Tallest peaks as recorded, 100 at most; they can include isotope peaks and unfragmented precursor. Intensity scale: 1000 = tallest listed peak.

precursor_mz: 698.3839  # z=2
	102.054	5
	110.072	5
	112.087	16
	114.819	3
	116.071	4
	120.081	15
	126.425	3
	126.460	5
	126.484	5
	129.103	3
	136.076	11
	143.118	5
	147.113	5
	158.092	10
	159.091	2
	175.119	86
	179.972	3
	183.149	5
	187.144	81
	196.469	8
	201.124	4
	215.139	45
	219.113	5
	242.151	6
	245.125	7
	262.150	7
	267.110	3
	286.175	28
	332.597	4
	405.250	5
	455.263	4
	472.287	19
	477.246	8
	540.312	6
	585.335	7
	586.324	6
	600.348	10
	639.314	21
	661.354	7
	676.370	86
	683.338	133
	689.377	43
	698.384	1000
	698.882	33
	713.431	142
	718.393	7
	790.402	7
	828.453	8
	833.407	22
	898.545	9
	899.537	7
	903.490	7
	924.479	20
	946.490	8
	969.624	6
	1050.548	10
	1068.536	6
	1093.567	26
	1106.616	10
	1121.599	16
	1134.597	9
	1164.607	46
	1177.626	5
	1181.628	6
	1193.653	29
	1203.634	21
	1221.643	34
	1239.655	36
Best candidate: TLAFLDIQPLSR with a sodium ion in place of a proton (+21.982 Da); the site is not settled
How sure: 0.90
Runners-up: none
Protein: Adenosine 5'-monophosphoramidase HNT1 (SMACR_05912, A0A8S9A0D2)
Peak labels: 112.09: R-17 immonium, 120.08: F immonium, 158.09: y1-17, 175.12: y1, 187.14: a2, 201.12: int. LS, 215.14: b2, 219.11: int. AF, 242.15: int. IQ, 245.13: y2-17, 262.15: y2, 286.18: b3, 455.26: y4-17, 472.29: y4, 600.35: y5, 683.34: b6, 689.38: precursor-18^2, 698.38: precursor^2, 698.88: precursor^2 M+1, 713.43: y6, 833.41: y7-17, 924.48: b8, 946.49: y8-17, 1093.57: y9-17, 1164.61: y10-17, 1181.63: y10, 1193.65: a11, 1203.63: b11-18, 1221.64: b11

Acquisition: Source species: Sordaria macrospora. Conditions of this sample: strain: R19027 (wild type); genotype: wild type; genome: PRJNA391581; material: mycelium; time: 7 days; medium: BMM liquid medium; method: trypsin digestion, pH 8. The proteins underwent trypsin digestion.